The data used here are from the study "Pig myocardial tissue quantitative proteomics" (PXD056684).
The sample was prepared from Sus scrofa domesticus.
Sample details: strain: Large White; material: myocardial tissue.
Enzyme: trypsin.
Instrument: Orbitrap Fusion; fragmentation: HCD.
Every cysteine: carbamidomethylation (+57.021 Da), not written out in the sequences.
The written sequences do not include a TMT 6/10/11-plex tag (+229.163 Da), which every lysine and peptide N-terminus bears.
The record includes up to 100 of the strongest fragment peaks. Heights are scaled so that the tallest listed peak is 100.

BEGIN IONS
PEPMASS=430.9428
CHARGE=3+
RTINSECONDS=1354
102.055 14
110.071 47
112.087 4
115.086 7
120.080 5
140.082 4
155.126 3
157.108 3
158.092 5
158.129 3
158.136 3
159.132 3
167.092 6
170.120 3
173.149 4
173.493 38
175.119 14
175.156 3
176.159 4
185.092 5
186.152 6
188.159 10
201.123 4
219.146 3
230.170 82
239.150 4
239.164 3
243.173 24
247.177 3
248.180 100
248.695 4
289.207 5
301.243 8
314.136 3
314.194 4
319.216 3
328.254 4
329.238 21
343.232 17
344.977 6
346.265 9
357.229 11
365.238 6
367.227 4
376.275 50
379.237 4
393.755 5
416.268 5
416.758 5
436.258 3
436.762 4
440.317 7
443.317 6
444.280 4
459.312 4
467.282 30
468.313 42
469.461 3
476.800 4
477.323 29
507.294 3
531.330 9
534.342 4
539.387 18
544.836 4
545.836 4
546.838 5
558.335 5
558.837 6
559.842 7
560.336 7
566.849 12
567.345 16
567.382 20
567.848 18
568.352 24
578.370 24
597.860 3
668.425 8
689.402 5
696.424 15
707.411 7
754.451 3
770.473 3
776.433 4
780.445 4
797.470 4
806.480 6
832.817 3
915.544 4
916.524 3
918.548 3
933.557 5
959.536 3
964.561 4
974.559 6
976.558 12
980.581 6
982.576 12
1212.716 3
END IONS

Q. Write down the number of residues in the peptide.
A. Length: 7 residues.

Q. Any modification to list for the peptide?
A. Negative.

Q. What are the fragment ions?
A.
376.28	y1 +K
477.32	y2 +T
239.16	y2^2+
578.37	y3 +T
707.41	y4 +E
806.48	y5 +V
329.24	b1 +V
243.17	b2^2+ +R
357.23	b4^2+ +VE
915.54	b6 +TT
459.31	y2-H2O
689.40	y4-H2O
468.31	b2-NH3
567.38	b3-NH3
696.42	b4-NH3
797.47	b5-NH3
301.24	a1
102.06	immonium E
112.09	immonium R-NH3
230.17	whole tag

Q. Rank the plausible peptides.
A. VRVETTK
Conf.: confident, 99%

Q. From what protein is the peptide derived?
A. Myosin-binding protein C, cardiac-type (A0A8D1JYK6), residues 910 to 916; it is shared, with other genes numbering 28.

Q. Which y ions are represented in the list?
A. y1, y2, y3, y4 and y5.

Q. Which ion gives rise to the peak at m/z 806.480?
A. The signal at m/z 806.480 corresponds to y5, namely the last 5 residues (VETTK), charge 1+.

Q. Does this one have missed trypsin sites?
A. Yes, 1: after R2.